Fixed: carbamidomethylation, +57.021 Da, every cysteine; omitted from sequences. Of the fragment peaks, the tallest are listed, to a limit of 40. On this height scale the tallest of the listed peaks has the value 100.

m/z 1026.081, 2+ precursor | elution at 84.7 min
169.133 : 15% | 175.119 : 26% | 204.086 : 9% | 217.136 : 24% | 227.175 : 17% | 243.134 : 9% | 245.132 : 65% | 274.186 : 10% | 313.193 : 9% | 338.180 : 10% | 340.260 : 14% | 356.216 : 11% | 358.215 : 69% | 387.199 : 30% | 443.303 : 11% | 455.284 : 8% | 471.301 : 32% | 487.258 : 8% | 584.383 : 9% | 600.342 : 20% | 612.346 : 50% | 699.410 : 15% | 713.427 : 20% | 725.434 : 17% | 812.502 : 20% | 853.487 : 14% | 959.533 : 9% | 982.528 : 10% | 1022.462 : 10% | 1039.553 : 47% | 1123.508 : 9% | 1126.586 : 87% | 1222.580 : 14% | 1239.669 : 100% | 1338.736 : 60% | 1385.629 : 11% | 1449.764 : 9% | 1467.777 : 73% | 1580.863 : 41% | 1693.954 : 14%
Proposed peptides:
1) LMLLLEVISGEQLPKPDR: secure
Modified residues: none | Monoisotopic mass: 2050.1496 Da | Share of listed intensity explained: 86% | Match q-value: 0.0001 | Source protein: F-actin cross-linking protein (DPMN_090261, A0A9D4KXE1) | Species: Dreissena polymorpha | Stretches of unproven order: L1-M2, P14-K15, P16-D17
Marked peaks:
y1+	175.119
y3+	387.199
y5+	612.346
y6+	725.434
y7+	853.487
y8+	982.528
y9+	1039.553
y10+	1126.586
y11+	1239.669
y12+	1338.736
y13+	1467.777
y14+	1580.863
y15+	1693.954
b2+	245.132
b3+	358.215
b4+	471.301
b5+	584.383
b6+	713.427
b7+	812.502
y13-H2O+	1449.764
a2+	217.136
a4+	443.303
internal LL	227.175
internal LE	243.134
internal LLL	340.260
internal LLE	356.216
internal LLEV	455.284

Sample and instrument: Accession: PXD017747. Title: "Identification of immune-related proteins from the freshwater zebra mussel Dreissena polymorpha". The sample originates from Dreissena polymorpha. Protein digestion was performed with trypsin. Data acquired on Q Exactive HF.